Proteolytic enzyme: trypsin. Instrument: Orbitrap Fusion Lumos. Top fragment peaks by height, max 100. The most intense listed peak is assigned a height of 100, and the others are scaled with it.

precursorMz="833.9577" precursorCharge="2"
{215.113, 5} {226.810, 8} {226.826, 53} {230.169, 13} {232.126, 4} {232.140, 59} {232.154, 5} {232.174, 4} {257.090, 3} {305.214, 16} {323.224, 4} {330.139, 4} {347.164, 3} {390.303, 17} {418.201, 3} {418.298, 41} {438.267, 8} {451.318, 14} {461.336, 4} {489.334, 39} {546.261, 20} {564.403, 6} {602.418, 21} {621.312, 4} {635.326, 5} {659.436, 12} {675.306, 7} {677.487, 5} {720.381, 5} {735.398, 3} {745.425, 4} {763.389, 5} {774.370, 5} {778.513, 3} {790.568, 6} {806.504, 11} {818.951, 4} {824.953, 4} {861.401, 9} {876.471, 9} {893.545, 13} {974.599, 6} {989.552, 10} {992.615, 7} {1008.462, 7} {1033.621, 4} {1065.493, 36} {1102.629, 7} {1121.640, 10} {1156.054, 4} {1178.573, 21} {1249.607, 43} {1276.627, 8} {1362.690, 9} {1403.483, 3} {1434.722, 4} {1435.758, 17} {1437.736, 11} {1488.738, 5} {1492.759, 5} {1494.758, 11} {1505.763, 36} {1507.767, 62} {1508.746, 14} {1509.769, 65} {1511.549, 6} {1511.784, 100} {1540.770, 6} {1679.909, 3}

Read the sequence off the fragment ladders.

Converting the precursor at m/z 833.9577 (2+) to neutral mass gives 1665.901 Da.

y series, C-terminal residue first, counted from water plus a proton (19.018):
y2 232.140: +213.122 = possibly G + R, or N + V (order not shown)
y3 347.164: +115.024 = D
y4 418.201: +71.037 = A
y5 546.261: +128.060 = Q
y6 675.306: +129.045 = E
y7 774.370: +99.064 = V
y8 861.401: +87.031 = S
y9 1008.462: +147.061 = F
y10 1065.493: +57.031 = G
y11 1178.573: +113.080 = L/I
y12 1249.607: +71.034 = A
Last y ion to MH+: 417.30 = L/I with the terminal +304.21

b ladder from the N-terminus, baseline proton = 1.007:
b1 418.298: +417.291 = L/I with the terminal +304.21
b2 489.334: +71.036 = A
b3 602.418: +113.084 = L/I
b4 659.436: +57.018 = G
b5 806.504: +147.068 = F
b6 893.545: +87.041 = S
b7 992.615: +99.070 = V
b8 1121.640: +129.025 = E
b 1435.758: +314.118 = possibly Q + W (order not shown)
Difference between MH+ less water and the last b ion: 213.14 = possibly G + R (order not shown)

From these steps alone: (tmtpro)-LALGFSVEQAD<213.122>. Leu and Ile weigh the same, so both are written L.

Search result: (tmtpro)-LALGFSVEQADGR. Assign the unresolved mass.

213.122 = GR (calculated 213.123)
Total: 1665.901 Da calculated, 1665.901 Da from the precursor.

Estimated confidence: 0.99
Identified fragments: 232.140 y2 | 347.164 y3 | 418.201 y4 | 546.261 y5 | 675.306 y6 | 774.370 y7 | 861.401 y8 | 1008.462 y9 | 1065.493 y10 | 1178.573 y11 | 1249.607 y12 | 418.298 b1 | 489.334 b2 | 602.418 b3 | 659.436 b4 | 806.504 b5 | 893.545 b6 | 992.615 b7 | 1121.640 b8 | 1435.758 b11 | 215.113 y2-NH3 | 330.139 y3-NH3 | 974.599 b7-H2O | 390.303 a1 | 461.336 a2 | 778.513 a5 | 824.953 precursor-H2O 2+ | 305.214 cleaved tag